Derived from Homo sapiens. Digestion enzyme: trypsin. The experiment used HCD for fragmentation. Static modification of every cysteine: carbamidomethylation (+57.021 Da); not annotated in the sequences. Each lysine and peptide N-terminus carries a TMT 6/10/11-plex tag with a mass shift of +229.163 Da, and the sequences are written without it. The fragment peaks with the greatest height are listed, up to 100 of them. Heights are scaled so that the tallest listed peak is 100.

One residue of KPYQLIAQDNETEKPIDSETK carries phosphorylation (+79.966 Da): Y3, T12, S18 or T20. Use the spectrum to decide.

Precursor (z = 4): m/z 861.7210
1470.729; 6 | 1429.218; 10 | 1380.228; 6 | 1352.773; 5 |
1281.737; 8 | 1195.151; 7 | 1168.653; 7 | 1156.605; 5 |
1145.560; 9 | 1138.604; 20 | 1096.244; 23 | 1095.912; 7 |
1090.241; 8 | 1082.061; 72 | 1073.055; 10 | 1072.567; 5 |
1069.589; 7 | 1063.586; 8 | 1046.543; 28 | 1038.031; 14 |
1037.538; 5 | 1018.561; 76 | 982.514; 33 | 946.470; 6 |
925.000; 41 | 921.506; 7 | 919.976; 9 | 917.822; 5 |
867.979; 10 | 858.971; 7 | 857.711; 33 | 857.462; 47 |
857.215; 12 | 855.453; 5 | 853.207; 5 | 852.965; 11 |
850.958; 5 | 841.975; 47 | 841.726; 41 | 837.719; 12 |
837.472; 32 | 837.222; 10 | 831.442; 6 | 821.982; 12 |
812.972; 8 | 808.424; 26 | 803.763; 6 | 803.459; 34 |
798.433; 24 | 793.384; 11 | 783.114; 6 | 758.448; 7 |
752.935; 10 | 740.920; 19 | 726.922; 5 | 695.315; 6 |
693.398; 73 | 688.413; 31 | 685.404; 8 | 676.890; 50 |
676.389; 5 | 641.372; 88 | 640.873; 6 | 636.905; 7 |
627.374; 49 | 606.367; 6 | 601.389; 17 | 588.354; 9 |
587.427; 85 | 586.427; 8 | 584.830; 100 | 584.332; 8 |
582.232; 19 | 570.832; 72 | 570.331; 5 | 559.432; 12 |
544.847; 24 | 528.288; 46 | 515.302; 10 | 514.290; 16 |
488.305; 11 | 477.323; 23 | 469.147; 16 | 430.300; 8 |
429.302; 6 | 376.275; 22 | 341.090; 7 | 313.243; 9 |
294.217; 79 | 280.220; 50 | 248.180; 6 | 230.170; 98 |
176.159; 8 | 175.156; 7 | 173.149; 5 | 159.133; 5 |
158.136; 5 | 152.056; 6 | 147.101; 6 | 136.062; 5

Modification site Y3, peptide KPY[Phospho]QLIAQDNETEKPIDSETK. Evidence: b5++ at 584.830, b6++ at 641.372 and y15++ at 1082.061. Fits Y3. Does not fit T12. Judged by b5++ at 584.830, b6++ at 641.372 and y7 at 1018.561, the fit is to Y3 and not to S18. Agreement with b5++ at 584.830, b6++ at 641.372 and y7 at 1018.561 is found for Y3 but not for T20.

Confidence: 0.99
Ion assignments:
b5++ 584.830
whole tag 230.170
b6++ 641.372
b1 587.427
b1++ 294.217
y7 1018.561
y4 693.398
y15++ 1082.061
b7++ 676.890
precursor-NH3++++ 857.462
b4++ 528.288
y12++ 925.000
y10++ 803.459
y13++ 982.514
precursor-NH3++++ 13C 857.711
precursor-H3PO4++++ 13C 837.472
y8++ 688.413
y14++ 1046.543
y5 808.424
b9++ 798.433
y2 477.323
y1 376.275
y16++ 1138.604
PY[Phospho]QL internal 582.232
b8++ 740.920
PY[Phospho]Q internal 469.147
y14-NH3++ 1038.031
precursor-H3PO4++++ 13C2 837.719
a1 559.432
precursor-H2O++++ 857.215
y20++ 1429.218
precursor-H3PO4++++ 837.222
y9++ 752.935
y11++ 867.979
y15-H2O++ 1073.055
b11++ 919.976
y3-H2O 588.354
b6 1281.737
TEKP internal 685.404
y6 921.506
y11-H2O++ 858.971
y17++ 1195.151
PY[Phospho] internal 341.090
b5 1168.653
PY[Phospho]QLI internal 695.315
y3 606.367
b17+++ 917.822
b7 1352.773
b10++ 855.453